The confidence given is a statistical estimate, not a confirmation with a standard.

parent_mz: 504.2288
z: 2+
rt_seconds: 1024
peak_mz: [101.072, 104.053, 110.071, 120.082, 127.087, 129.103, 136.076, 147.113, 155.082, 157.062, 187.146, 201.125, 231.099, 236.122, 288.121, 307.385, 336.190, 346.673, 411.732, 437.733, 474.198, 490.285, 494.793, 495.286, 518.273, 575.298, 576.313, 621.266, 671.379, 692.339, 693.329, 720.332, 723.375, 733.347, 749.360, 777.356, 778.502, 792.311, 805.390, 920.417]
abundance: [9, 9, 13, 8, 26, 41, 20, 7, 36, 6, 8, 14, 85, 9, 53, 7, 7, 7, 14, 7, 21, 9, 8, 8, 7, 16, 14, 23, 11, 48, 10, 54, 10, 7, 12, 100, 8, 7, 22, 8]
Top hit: SDDRFVGPD
Chance of being right: 0.99
Modifications: none
Share of listed intensity explained: 64%
Bond coverage: 6 of 8
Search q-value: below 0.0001
Protein match: tRNA (N6-threonylcarbamoyladenosine(37)-N6)-methyltransferase TrmO (tsaA, A0A4P6HP69)
Protein positions: 159-167
Measured neutral mass: 1006.443 Da
Order not fixed by the main ion series: D3-R4, P8-D9
Ions assigned: 120.082 -> imm(F), 127.087 -> internal GP-CO, 155.082 -> internal GP, 231.099 -> y2, 288.121 -> y3, 474.198 -> b4, 518.273 -> internal DRFV, 621.266 -> b5, 692.339 -> a6, 720.332 -> b6, 749.360 -> a7, 777.356 -> b7, 805.390 -> y7, 920.417 -> y8

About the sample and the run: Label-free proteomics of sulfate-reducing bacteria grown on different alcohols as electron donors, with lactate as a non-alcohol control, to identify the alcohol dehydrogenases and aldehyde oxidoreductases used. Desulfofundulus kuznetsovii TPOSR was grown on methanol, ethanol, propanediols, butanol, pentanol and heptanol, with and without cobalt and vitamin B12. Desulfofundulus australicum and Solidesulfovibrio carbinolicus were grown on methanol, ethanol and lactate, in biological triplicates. Sample details: material: cells; genotype: wild type; treatment: electron donor: methanol; dose: 20 mM; medium: sulfate basal medium with cobalt and vitamin B12; time: mid-exponential phase. The proteins were cleaved with trypsin. Instrument: Orbitrap Exploris 480 (fragmentation by HCD).